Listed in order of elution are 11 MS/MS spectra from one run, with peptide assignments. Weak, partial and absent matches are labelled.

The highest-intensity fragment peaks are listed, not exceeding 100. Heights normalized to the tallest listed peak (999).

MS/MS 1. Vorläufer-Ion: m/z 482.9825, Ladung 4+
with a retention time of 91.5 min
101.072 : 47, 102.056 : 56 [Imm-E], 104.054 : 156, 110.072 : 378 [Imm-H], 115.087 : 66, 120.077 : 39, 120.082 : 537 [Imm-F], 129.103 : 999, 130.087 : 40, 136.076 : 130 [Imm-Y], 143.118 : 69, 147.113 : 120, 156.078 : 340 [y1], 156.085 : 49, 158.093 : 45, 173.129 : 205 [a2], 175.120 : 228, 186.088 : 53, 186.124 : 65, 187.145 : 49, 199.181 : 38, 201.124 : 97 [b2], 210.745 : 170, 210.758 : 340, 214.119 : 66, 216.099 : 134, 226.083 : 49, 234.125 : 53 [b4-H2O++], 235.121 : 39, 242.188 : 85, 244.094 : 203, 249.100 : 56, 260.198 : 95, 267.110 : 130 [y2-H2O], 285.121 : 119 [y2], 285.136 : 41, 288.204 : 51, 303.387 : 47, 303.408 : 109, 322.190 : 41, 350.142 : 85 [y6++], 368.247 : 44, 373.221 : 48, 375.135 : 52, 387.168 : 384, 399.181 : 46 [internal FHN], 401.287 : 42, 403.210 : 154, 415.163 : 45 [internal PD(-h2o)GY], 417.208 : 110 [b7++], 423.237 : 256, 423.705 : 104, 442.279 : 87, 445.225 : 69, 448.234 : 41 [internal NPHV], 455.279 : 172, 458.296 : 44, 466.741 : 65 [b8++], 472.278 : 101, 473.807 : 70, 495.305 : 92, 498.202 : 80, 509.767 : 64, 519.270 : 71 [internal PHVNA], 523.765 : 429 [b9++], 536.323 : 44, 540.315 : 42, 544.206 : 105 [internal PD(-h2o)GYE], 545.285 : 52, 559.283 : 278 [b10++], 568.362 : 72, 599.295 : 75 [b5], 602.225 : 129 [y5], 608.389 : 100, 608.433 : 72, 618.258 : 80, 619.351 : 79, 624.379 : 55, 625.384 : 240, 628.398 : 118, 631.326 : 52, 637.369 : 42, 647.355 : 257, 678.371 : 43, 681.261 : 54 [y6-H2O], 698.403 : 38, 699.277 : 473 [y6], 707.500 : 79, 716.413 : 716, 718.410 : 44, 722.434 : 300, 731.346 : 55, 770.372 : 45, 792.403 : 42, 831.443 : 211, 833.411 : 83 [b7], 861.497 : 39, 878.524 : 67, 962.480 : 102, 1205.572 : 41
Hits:
  SLFHNPHVNALPD(-h2o)GYEH, probability 0.60
  SLFHNPHVNALPDGYE(-h2o)H, probability 0.25
The doubt is over which residue is modified.

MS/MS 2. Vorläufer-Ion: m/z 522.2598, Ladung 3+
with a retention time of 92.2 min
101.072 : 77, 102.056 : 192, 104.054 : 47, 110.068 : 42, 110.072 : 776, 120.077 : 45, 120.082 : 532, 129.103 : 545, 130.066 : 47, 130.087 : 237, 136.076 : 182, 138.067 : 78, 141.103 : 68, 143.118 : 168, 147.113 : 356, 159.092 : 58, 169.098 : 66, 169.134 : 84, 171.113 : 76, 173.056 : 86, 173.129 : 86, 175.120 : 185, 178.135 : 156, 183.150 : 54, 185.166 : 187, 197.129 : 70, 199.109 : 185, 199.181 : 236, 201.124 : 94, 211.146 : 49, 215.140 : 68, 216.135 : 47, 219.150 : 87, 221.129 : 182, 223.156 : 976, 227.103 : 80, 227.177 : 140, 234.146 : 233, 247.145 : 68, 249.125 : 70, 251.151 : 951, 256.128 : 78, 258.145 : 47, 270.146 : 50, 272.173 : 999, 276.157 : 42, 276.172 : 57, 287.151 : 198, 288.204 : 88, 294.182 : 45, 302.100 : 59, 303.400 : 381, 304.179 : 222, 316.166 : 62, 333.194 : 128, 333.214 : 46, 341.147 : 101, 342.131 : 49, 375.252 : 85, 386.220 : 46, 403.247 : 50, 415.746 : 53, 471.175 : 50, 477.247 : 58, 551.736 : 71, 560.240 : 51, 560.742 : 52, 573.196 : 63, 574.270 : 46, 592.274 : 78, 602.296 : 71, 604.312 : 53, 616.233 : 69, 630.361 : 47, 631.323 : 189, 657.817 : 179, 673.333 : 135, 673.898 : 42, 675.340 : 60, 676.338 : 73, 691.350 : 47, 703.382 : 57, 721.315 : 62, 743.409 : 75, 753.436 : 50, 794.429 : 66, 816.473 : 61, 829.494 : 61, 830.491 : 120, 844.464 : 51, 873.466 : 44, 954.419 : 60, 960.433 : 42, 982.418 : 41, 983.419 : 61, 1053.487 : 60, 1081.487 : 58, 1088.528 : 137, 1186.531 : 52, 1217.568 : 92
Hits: not identified

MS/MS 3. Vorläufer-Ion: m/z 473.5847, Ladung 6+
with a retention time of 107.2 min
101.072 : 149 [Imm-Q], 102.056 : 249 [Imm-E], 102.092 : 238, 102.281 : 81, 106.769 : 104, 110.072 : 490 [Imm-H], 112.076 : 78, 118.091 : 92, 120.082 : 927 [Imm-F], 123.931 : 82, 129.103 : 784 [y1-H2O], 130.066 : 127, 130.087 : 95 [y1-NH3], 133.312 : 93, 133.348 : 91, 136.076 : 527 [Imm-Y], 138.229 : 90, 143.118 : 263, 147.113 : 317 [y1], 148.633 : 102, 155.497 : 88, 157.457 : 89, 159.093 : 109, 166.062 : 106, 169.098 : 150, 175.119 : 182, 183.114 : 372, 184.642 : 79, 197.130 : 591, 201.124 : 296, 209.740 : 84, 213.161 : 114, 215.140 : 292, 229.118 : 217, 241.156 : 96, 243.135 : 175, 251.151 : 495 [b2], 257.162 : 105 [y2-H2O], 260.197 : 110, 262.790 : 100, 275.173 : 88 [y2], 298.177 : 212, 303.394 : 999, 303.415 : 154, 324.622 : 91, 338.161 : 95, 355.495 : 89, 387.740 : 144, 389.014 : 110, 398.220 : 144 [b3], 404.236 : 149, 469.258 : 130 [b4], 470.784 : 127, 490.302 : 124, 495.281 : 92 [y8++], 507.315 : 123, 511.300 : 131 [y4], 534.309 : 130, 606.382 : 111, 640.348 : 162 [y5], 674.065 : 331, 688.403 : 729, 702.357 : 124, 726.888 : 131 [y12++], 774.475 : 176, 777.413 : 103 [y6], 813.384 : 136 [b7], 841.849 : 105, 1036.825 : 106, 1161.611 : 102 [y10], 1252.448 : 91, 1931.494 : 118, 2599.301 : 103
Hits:
  IHFATDQVEIEVYKGDLVHEVHQK as its M+2 isotope, probability 0.99
Theoretical neutral mass: 2833.4399 Da | Share of listed intensity explained: 37% | Residues whose order the peaks leave open: I1-H2, T5-Q7, V8-V12, Y13-K14, G15-D16, L17-V18, V21-H22

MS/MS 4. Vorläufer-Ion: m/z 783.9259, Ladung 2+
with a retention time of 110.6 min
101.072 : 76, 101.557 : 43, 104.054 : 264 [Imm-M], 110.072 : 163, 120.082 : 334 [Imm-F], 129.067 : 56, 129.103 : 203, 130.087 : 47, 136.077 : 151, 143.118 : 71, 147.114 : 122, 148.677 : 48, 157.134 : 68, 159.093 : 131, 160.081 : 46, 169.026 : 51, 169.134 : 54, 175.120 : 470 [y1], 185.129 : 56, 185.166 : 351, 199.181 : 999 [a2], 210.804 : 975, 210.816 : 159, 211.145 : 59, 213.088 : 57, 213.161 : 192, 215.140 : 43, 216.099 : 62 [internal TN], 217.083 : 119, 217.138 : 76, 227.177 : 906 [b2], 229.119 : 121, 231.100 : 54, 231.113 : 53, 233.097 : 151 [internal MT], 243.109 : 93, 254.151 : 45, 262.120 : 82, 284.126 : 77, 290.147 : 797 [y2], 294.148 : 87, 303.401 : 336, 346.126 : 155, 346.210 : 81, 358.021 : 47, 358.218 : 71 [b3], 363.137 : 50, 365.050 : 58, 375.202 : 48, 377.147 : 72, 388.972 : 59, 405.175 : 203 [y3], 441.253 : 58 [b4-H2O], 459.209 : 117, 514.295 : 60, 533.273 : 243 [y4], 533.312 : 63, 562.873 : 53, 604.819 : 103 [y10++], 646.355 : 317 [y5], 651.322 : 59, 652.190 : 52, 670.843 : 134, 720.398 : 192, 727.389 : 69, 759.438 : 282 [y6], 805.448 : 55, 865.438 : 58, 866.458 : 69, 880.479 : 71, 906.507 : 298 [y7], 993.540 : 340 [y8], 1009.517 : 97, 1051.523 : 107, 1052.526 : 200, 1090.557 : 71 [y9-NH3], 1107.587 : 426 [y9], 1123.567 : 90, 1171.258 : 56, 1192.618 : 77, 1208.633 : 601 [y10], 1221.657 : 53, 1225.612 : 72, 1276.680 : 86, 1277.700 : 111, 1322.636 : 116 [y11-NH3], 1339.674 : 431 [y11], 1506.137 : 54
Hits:
  LLMTNSFLLKDDR as its M+1 isotope, probability 0.99
Theoretical neutral mass: 1564.8283 Da | Share of listed intensity explained: 52% | Residues whose order the peaks leave open: none

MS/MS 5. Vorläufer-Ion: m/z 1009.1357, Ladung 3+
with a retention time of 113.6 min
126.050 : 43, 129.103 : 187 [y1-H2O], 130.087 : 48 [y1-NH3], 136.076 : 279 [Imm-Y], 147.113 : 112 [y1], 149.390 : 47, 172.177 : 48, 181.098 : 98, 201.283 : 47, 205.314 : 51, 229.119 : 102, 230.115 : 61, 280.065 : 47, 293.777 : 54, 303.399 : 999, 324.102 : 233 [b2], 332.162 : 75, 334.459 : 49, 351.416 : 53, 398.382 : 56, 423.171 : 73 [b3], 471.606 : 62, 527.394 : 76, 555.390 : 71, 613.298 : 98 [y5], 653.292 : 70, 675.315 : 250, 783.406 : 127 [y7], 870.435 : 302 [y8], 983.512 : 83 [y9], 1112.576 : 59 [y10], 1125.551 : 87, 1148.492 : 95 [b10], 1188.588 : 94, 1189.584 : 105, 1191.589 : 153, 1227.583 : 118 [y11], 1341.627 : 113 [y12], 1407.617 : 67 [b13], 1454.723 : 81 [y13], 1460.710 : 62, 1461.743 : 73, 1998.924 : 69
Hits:
  YC(cam)VAEGTHMVTASYLNDEISGLHEEAK as its M+1 isotope, probability 0.99
Theoretical neutral mass: 3023.3641 Da | Share of listed intensity explained: 41% | Residues whose order the peaks leave open: Y1-C2, A4-V10, T11-S13, G21-L22, H23-A26

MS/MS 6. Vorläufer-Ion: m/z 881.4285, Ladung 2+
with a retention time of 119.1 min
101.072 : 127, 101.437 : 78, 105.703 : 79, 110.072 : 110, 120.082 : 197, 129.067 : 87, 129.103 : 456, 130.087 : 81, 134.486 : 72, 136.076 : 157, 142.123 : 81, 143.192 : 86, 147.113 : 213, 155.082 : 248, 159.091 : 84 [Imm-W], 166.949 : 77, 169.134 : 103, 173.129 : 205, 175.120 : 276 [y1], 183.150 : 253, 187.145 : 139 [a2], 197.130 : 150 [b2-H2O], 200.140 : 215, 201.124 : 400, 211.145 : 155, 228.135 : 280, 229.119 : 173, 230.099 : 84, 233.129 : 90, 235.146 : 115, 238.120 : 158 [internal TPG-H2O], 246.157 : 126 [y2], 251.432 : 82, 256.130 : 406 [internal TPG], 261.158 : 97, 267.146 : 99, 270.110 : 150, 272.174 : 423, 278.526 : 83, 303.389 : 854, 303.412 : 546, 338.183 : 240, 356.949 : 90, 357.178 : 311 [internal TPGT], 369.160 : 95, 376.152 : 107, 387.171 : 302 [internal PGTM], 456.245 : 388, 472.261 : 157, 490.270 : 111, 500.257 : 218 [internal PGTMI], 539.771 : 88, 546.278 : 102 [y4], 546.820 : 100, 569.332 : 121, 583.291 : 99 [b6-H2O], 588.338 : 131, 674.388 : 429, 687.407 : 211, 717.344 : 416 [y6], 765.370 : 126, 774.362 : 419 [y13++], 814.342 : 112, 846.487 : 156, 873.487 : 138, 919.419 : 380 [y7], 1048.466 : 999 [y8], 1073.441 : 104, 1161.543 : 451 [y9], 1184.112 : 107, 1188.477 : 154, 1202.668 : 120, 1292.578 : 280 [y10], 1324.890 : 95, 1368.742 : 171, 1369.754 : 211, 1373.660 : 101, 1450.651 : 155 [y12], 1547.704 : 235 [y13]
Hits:
  LTPGTMIEW(ox)GNNWAR, probability 0.90
Theoretical neutral mass: 1760.8304 Da | Mass error: +6.8 ppm | Share of listed intensity explained: 35% | Residues whose order the peaks leave open: L1-T2, G4-T5, G10-N11, N12-W13

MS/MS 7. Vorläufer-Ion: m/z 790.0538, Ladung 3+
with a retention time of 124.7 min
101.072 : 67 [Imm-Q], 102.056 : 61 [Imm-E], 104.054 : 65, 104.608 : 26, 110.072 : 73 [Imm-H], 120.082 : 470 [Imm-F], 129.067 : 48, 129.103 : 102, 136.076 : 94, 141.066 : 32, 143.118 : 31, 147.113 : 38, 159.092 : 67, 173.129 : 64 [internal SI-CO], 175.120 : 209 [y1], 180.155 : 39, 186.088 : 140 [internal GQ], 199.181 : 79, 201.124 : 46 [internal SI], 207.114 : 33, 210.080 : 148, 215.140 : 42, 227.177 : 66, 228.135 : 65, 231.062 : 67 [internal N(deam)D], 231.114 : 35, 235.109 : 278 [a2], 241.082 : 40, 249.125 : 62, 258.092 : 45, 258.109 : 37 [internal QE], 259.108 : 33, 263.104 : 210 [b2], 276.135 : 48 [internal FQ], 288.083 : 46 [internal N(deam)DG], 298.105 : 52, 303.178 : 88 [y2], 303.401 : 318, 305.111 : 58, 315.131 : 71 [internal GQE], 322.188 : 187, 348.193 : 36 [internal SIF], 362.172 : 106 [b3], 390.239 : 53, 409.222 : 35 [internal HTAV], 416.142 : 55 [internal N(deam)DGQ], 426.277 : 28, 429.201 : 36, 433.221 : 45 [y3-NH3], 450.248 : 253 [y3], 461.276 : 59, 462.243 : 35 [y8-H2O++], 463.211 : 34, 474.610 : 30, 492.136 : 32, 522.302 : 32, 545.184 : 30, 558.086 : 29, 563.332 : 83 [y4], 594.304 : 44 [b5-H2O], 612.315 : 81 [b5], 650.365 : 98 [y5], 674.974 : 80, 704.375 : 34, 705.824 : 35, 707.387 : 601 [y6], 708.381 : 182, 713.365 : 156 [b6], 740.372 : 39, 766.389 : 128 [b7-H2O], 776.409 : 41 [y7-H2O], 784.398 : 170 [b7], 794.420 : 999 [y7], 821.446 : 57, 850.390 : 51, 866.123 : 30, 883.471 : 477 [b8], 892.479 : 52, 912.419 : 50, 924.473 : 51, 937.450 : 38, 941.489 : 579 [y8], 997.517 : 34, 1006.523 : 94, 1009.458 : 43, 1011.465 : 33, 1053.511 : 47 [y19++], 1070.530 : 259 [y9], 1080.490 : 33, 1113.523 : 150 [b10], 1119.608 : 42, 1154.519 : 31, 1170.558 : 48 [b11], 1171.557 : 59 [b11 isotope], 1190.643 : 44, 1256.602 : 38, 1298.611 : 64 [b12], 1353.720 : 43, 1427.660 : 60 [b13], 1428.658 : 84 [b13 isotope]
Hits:
  DFVLHTAVN(deam)DGQEFSGSIFQR, probability 0.70
  DFVLHTAVNDGQ(deam)EFSGSIFQR, probability 0.05
The doubt is over which residue is modified.

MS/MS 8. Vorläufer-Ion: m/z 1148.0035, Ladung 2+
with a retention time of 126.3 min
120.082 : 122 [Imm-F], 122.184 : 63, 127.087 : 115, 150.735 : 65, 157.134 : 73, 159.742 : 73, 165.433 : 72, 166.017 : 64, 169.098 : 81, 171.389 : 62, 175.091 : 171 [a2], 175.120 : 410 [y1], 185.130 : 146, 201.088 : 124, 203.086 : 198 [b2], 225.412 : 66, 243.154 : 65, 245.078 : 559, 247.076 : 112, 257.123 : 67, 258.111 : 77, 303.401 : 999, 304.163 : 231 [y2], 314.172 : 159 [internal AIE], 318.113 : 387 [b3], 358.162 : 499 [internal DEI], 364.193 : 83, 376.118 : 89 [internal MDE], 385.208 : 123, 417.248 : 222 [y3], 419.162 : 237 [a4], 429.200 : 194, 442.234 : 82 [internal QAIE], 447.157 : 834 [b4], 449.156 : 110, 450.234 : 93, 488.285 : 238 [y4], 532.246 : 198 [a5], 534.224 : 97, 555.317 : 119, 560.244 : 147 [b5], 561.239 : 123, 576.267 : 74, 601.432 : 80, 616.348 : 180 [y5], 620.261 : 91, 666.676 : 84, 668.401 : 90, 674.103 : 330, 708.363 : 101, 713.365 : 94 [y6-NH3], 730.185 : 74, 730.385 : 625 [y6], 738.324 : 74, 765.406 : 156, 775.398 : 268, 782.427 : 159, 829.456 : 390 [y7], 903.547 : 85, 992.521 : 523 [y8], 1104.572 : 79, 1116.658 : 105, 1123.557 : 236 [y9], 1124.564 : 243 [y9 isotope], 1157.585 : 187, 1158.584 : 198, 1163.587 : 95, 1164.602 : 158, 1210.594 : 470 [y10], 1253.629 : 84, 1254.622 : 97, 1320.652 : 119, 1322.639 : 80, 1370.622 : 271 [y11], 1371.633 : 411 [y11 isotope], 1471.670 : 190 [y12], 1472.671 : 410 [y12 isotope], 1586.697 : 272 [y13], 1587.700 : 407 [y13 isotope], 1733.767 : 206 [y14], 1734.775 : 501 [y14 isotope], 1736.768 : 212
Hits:
  AMDEIFDTC(cam)SMYVNQAIER as its M+2 isotope, probability 0.99
Theoretical neutral mass: 2291.9861 Da | Share of listed intensity explained: 58% | Residues whose order the peaks leave open: A1-M2

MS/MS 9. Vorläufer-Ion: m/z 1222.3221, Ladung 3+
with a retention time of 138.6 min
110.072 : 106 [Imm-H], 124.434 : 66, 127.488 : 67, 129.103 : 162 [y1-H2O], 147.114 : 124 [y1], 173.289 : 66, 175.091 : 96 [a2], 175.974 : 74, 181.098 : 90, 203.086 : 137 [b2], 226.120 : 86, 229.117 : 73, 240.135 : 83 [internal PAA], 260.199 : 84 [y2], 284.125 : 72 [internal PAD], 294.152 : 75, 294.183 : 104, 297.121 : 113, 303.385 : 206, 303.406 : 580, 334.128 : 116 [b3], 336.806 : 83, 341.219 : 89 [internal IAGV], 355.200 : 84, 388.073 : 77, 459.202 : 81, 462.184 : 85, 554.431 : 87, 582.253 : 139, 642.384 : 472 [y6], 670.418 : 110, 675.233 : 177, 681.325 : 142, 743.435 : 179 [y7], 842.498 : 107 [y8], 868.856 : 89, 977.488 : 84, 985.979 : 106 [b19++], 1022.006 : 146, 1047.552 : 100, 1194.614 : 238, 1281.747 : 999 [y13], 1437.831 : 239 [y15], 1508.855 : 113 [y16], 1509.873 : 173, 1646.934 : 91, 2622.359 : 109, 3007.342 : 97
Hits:
  AMMADKDGYNHPLTLLAAGAIAGVPAASLVTPADVIK as its M+2 isotope, probability 0.80
  AMMADKDGYN(deam)HPLTLLAAGAIAGVPAASLVTPADVIK as its M+1 isotope, probability 0.05
A deamidated peptide is hard to tell from a heavier isotope of the unmodified one.

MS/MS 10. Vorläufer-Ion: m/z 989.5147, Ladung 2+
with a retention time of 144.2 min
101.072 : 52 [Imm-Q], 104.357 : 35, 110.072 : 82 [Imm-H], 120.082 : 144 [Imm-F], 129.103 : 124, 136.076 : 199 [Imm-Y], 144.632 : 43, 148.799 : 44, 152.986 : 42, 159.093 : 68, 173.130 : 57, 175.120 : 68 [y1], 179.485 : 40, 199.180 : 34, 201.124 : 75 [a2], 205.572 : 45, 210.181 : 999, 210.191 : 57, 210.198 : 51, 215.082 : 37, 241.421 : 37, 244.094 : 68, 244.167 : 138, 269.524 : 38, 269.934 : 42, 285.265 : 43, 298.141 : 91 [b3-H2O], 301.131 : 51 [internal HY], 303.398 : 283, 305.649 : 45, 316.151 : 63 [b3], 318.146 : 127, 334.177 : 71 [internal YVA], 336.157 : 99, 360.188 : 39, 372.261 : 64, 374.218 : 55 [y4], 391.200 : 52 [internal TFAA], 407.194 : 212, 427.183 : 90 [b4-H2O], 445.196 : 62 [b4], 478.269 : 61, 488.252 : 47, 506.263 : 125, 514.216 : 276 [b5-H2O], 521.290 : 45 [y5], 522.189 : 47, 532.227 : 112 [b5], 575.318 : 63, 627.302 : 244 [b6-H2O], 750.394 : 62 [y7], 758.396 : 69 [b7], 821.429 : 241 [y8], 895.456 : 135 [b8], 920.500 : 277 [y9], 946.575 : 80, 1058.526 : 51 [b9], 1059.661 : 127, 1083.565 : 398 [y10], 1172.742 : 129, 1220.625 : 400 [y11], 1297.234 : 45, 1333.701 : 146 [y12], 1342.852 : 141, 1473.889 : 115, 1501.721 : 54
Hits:
  (fo)-LSSESLLHYVAQTFAAGR, probability 0.65
  LSS(fo)ESLLHYVAQTFAAGR, probability 0.20
The doubt is over which residue is modified.

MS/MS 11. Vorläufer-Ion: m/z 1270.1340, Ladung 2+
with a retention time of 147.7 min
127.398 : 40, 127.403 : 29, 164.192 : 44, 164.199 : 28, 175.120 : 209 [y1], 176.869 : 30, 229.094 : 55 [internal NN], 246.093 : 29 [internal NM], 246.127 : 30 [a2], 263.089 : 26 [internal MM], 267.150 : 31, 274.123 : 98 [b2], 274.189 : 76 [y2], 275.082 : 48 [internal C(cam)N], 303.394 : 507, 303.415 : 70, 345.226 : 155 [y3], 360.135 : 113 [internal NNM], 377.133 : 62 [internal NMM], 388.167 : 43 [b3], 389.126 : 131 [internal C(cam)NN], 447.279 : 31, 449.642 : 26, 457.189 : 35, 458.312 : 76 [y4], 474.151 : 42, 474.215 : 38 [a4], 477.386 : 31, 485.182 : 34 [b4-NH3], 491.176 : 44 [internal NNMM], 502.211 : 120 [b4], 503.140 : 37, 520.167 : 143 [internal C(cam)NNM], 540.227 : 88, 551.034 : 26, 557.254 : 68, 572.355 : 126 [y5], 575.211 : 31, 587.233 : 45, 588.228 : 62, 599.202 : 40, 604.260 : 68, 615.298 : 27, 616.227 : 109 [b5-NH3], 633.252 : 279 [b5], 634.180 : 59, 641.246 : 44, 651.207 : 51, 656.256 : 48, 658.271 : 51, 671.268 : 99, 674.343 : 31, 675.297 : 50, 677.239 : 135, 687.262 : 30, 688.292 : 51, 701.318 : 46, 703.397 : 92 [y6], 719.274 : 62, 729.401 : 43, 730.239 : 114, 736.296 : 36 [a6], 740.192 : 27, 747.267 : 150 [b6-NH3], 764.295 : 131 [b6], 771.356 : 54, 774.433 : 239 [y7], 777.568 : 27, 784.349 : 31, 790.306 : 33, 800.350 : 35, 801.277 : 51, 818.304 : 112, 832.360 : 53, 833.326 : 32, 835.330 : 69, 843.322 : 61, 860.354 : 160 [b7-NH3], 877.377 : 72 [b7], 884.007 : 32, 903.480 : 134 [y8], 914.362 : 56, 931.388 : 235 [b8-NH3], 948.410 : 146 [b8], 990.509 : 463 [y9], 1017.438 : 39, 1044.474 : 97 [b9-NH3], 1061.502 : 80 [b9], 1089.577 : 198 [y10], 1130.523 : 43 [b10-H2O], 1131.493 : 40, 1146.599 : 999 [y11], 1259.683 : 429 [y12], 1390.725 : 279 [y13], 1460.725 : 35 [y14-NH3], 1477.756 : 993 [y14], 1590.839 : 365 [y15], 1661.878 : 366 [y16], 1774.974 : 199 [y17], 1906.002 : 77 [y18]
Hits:
  LC(cam)NNMMLAISMIGVSEAMNLAVR as its M+1 isotope, probability 0.99
Theoretical neutral mass: 2537.2296 Da | Share of listed intensity explained: 72% | Residues whose order the peaks leave open: L1-C2

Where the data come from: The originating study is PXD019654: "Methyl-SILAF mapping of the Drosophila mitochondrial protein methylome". Species: Drosophila melanogaster. Protein cleavage by trypsin. The fragmentation method was HCD.